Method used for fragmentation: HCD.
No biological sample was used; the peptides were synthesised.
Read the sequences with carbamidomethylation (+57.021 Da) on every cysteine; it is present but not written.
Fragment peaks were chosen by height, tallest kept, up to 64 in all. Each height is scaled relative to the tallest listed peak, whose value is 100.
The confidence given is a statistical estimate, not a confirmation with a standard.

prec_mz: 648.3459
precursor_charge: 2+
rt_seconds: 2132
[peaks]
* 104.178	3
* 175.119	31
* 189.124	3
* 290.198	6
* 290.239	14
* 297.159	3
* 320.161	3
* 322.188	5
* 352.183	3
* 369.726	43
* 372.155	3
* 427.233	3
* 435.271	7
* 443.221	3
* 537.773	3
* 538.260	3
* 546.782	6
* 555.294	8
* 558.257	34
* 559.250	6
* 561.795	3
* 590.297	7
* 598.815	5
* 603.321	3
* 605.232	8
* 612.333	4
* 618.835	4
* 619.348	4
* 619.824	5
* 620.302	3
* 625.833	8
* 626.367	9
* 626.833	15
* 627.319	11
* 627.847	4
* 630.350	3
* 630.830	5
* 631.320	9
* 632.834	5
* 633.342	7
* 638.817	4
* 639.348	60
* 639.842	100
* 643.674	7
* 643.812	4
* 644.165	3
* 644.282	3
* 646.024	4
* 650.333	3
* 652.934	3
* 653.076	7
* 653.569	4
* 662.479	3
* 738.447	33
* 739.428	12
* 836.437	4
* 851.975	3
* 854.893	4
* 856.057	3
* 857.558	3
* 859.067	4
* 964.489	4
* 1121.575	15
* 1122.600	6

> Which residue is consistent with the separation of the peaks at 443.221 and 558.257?
The observed gap, 115.036, agrees with the residue mass of aspartate (D), 115.027.

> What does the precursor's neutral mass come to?
1294.677 Da. Working: subtract the proton mass 1.00728 from the m/z, then multiply by 2.

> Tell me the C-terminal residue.
Arginine [R].

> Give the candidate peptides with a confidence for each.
{"VSQQDFRLFR": "almost certain, 99%"}

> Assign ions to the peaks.
175.119 → y1
297.159 → b3-H2O
322.188 → y2
369.726 → y5++
372.155 → int. QQD
427.233 → y6++
435.271 → y3
443.221 → b4
546.782 → y8-NH3++
555.294 → y8++
558.257 → b5
590.297 → y9-NH3++
598.815 → y9++
639.348 → precursor-H2O++
639.842 → precursor-NH3++
738.447 → y5
836.437 → y6-NH3
964.489 → y7-NH3
1121.575 → b9

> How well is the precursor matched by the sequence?
A theoretical m/z of 648.3464 puts the error at -0.7 ppm.

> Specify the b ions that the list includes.
b4, b5 and b9.